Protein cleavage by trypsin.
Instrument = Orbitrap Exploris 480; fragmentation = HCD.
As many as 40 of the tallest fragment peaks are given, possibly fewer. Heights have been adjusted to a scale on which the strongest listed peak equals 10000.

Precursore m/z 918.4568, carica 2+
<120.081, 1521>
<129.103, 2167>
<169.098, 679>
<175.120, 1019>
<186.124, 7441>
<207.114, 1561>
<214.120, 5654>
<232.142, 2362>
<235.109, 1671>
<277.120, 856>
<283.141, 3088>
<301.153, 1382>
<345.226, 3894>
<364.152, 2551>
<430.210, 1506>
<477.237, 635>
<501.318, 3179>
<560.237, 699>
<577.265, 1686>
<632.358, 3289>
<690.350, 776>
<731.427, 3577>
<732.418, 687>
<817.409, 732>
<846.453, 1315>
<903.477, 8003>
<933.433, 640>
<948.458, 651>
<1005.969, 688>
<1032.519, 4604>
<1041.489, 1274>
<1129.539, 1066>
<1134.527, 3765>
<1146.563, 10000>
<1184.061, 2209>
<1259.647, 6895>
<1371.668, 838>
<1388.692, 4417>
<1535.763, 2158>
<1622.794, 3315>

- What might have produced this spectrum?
  NVSFELNEGDVMGVLGR (near certain)

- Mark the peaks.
  120.081 -> immonium F, 175.120 -> y1, 186.124 -> a2, 207.114 -> internal SF-CO, 214.120 -> b2, 232.142 -> y2, 235.109 -> internal SF, 277.120 -> internal FE, 283.141 -> b3-H2O, 301.153 -> b3, 345.226 -> y3, 364.152 -> internal SFE, 430.210 -> b4-H2O, 477.237 -> internal SFEL, 501.318 -> y5, 560.237 -> b5-NH3, 577.265 -> b5, 632.358 -> y6, 690.350 -> b6, 731.427 -> y7, 846.453 -> y8, 903.477 -> y9, 933.433 -> b8, 1032.519 -> y10, 1129.539 -> y11-NH3, 1146.563 -> y11, 1259.647 -> y12, 1371.668 -> y13-NH3, 1388.692 -> y13, 1535.763 -> y14, 1622.794 -> y15

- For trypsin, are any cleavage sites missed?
  None.

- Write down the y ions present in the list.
  y1, y2, y3, y5, y6, y7, y8, y9, y10, y11, y12, y13, y14 and y15.